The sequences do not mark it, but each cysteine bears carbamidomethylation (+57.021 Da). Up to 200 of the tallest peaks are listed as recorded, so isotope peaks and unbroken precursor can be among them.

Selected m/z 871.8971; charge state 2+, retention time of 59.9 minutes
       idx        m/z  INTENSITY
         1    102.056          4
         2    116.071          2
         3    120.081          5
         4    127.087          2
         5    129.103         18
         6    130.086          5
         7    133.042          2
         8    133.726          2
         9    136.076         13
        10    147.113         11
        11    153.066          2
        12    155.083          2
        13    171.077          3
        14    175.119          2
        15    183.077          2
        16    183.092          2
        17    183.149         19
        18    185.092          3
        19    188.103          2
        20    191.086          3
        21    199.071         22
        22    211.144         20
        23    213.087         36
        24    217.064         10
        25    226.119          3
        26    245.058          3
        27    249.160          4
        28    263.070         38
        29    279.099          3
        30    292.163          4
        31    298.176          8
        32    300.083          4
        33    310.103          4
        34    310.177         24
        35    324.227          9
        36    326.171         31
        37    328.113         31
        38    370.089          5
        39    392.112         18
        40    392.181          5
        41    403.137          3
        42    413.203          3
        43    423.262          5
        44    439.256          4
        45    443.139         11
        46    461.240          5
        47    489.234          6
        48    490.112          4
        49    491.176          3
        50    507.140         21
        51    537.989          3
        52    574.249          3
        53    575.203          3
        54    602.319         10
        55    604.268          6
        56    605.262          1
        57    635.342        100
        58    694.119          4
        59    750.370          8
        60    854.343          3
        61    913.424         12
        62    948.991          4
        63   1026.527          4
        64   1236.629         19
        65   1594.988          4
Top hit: M(ox)DEDPILYDPDIYK
Reliability: 99%
Mods: oxidation on M1 | Elemental formula: C78H115N15O28S | Precursor error: +2.3 ppm | Share of listed intensity explained: 78% | Cleavages seen: 10 of 13 | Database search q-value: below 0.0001 | Protein match: (R)-2-hydroxyglutaryl-CoA dehydratase subunit beta (hgdB, A0A0B7GRP3) | Location: 292-305 | Observed mass: 1741.780 Da | Residues the ladder does not order: M1-D2, P5-I6, P10-D11
Explained peaks: 102.056 imm. E | 129.103 y1-H2O | 130.086 y1-NH3 | 136.076 imm. Y | 147.113 y1 | 183.149 PI-CO internal | 185.092 DP-CO internal | 199.071 b2-CH4SO | 211.144 PI internal | 213.087 DP internal | 245.058 b2-H2O | 263.070 b2 | 279.099 YD internal | 310.177 y2 | 324.227 PIL internal | 326.171 DPI internal | 328.113 b3-CH4SO | 392.112 b3 | 392.181 LYD internal | 423.262 y3 | 439.256 DPIL internal | 443.139 b4-CH4SO | 489.234 LYDP internal | 491.176 YDPD internal | 507.140 b4 | 602.319 PILYD internal | 635.342 y5 | 750.370 y6 | 913.424 y7 | 1026.527 y8

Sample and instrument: Proteins were proteolysed with trypsin. MS instrument: Q Exactive.